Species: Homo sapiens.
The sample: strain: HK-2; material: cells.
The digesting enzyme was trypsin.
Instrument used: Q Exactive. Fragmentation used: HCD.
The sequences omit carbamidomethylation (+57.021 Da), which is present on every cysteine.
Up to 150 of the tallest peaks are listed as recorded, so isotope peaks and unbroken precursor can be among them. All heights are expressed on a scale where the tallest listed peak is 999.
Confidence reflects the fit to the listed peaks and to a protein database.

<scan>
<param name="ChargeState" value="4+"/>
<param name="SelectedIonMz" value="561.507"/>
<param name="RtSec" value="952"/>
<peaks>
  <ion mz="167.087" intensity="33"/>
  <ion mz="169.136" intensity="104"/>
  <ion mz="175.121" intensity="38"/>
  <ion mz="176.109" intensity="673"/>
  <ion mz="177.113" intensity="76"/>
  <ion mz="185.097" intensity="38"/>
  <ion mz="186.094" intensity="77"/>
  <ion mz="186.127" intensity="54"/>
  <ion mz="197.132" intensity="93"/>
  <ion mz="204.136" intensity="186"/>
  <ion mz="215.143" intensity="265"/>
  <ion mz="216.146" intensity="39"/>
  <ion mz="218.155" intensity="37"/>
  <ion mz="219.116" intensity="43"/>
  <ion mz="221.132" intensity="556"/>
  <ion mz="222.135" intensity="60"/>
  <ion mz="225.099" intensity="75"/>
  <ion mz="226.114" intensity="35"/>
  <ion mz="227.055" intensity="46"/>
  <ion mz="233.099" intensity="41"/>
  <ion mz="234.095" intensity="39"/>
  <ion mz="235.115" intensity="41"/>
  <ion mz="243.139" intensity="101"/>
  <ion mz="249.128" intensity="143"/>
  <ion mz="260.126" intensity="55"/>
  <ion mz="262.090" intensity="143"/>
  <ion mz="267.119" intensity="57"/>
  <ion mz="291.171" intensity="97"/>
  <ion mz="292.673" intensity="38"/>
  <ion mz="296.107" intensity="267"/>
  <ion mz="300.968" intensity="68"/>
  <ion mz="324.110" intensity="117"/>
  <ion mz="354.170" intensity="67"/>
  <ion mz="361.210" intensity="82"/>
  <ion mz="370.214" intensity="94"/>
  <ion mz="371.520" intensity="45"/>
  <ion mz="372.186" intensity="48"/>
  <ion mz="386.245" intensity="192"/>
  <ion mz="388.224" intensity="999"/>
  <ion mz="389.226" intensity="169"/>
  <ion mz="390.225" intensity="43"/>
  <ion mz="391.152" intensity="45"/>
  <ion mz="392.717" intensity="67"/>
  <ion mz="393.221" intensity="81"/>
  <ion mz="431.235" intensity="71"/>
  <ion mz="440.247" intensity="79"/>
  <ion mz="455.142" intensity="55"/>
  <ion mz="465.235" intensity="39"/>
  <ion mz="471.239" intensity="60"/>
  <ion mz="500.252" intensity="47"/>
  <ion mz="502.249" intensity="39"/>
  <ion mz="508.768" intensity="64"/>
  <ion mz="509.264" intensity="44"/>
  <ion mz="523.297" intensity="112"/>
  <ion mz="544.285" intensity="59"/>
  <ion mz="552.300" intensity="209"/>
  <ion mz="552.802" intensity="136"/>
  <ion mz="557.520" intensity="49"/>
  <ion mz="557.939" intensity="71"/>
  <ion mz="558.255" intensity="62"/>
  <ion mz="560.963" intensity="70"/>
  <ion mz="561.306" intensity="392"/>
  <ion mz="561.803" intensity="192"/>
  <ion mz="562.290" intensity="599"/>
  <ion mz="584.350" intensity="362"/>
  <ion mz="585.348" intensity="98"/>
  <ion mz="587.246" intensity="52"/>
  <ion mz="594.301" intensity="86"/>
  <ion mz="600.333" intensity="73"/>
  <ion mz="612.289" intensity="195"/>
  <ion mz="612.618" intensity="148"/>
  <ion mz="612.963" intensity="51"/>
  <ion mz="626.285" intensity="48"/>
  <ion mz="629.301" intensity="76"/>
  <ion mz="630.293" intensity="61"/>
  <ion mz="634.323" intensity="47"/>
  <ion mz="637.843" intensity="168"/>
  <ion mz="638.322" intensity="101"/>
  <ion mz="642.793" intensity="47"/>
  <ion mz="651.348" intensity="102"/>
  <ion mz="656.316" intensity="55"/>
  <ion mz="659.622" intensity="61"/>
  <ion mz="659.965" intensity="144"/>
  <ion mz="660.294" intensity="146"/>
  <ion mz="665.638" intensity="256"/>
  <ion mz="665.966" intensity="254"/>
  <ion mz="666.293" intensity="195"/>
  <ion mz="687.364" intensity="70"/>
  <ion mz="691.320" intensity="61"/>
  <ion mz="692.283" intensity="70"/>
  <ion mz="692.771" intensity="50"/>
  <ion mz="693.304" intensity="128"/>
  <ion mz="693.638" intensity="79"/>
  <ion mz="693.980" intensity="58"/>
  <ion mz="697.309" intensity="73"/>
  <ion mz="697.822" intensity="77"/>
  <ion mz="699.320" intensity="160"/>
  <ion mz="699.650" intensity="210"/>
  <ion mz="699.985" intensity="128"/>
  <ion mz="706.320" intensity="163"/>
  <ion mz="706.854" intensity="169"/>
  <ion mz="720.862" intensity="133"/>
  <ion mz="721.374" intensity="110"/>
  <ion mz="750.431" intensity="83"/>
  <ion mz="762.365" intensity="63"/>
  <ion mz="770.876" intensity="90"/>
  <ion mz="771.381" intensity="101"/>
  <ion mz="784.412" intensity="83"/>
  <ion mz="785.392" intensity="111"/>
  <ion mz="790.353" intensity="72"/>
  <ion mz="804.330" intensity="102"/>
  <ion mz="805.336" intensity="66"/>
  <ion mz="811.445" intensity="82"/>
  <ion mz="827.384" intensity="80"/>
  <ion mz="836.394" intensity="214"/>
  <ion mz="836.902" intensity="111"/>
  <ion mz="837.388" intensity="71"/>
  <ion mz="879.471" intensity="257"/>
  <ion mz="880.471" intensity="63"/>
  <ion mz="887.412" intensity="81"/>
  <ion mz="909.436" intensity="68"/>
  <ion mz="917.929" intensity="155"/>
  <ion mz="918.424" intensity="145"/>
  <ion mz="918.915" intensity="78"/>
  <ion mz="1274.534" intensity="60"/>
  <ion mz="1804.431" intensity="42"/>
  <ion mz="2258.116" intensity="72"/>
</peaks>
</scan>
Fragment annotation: y2 +GK at 204.136 | y3 +S at 291.171 | y4 +P at 388.224 | y6 +PV at 584.350 | y6++ at 292.673 | y7++ +H at 361.210 | y9 +GT at 879.471 | y9++ at 440.247 | y10++ +H at 508.768 | y12++ +GN at 594.301 | y14+++ +HS at 471.239 | y15++ +E at 770.876 | y16++ +M at 836.394 | y16+++ at 557.939 | y17++ +Y at 917.929 | y17+++ at 612.289 | y18+++ +C at 665.638 | y19+++ +T at 699.320 | b2 +FT at 249.128 | y2-H2O at 186.127 | y4-H2O at 370.214 | y9-H2O++ at 431.235 | y10-NH3++ at 500.252 | y13-NH3++ at 629.301 | y14-NH3++ at 697.822 | y15-NH3++ at 762.365 | y16-H2O++ at 827.384 | b3-H2O at 391.152 | a2 at 221.132 | a2 isotope at 222.135 | y4 isotope at 389.226 | y4 2nd isotope at 390.225 | y10++ isotope at 509.264 | y6 isotope at 585.348 | y17+++ isotope at 612.618 | y19+++ isotope at 699.650 | y19+++ 2nd isotope at 699.985 | y15++ isotope at 771.381 | y16++ isotope at 836.902 | y9 isotope at 880.471 | y17++ isotope at 918.424
Putative peptide: FTCYMEHSGNHGTHPVPSGK [99%]
Modified residues: only the fixed ones | Formula: C96H139N29O30S2 | Matched intensity: 40% | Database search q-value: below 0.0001 | Taxon: Homo sapiens | Precursor neutral mass: 2241.999 Da | Order not shown by the fragments: H7-S8, G9-N10, G12-T13, P15-V16, G19-K20